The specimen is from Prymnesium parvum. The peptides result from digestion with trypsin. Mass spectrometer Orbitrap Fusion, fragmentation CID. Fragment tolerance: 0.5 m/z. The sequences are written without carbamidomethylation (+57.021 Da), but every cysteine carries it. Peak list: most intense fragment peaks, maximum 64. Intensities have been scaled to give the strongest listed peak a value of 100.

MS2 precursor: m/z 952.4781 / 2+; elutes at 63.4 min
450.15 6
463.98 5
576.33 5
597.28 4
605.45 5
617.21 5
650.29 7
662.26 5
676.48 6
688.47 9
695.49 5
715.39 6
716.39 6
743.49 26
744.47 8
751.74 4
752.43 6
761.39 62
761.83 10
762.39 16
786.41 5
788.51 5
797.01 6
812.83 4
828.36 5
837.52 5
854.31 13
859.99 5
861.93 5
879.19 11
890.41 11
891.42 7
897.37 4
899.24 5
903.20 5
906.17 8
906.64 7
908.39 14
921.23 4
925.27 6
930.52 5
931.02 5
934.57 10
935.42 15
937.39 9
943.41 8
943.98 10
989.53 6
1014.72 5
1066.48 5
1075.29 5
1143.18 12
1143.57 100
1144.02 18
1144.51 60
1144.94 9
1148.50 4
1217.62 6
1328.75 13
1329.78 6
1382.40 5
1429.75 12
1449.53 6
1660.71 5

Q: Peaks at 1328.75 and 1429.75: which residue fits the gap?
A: Delta = 101.00; match: threonine (T) (residue mass 101.05).

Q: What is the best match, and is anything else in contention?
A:
* VIVYTGQPGVECTANAPK, probability 99%

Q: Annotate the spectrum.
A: 890.41 is y8, 989.53 is y9 +V, 1143.57 is y11 +PG, 1328.75 is y13 +GQ, 1429.75 is y14 +T, 715.39 is y14^2, 797.01 is y15^2 +Y, 903.20 is y17^2 +IV, 576.33 is b5, 1014.72 is b10, 1660.71 is b16, 743.49 is b7-H2O, 897.37 is b9-H2O, 605.45 is a6, 761.39 is y7 or b7, 943.41 is parent-H2O^2, 891.42 is y8 iso1, 1329.78 is y13 iso1

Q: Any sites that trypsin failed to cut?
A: No.

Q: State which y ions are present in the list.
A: y8, y9, y11, y13, y14, y15 and y17.